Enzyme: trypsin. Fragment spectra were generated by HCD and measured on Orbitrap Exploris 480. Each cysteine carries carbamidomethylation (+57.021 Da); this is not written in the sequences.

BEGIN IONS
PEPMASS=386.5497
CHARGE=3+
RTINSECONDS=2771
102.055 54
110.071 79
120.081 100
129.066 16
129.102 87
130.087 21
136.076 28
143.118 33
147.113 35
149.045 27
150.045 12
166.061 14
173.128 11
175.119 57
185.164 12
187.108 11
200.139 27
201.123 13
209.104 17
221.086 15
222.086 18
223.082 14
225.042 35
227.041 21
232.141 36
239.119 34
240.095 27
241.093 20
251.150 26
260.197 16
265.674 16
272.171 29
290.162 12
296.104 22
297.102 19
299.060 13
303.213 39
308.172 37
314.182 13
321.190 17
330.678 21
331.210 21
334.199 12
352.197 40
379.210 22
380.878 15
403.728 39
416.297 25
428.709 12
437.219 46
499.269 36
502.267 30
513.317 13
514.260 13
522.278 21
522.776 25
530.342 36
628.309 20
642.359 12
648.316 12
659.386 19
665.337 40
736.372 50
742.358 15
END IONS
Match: unknown